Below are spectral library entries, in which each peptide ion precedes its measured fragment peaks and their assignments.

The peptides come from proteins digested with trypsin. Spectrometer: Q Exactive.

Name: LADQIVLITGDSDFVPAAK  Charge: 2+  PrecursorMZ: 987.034
147.113	3	y1
157.134	3	a2
169.097	5	int PA
185.129	8	b2
199.041	4	?
200.139	3	y2-H2O
213.160	6	int IV
218.150	10	y2
228.134	3	?
240.134	8	int PAA
244.093	13	int DQ
289.187	3	y3
300.155	6	b3
315.130	11	int ADQ
317.182	8	?
326.244	5	int IVL
327.203	5	?
341.219	4	int QIV
356.229	3	?
357.177	8	int DQI
368.230	4	y4-H2O
383.193	4	?
386.240	100	y4
400.219	5	a4
427.300	3	?
428.214	26	b4
437.278	4	?
455.298	5	?
456.245	4	int DQIV
458.150	3	?
476.163	5	?
482.262	3	?
485.309	8	y5
496.277	8	?
513.303	10	a5
523.287	3	b5-H2O
524.273	3	b5-NH3
527.283	12	?
541.299	13	b5
568.385	5	?
569.331	3	?
595.346	4	?
605.219	5	?
623.231	4	?
623.346	3	b6-NH3
632.376	8	y6
640.367	15	b6
667.451	4	?
704.293	5	?
722.303	8	?
753.450	7	b7
817.373	4	?
834.437	7	y8
835.375	4	?
930.453	4	?
948.462	6	?
1006.481	17	y10
1107.532	28	y11
1220.614	20	y12
1307.646	14	?
1333.703	21	y13
1406.721	8	?
1432.769	19	y14
1519.800	9	?
ID confidence: almost certain, 99%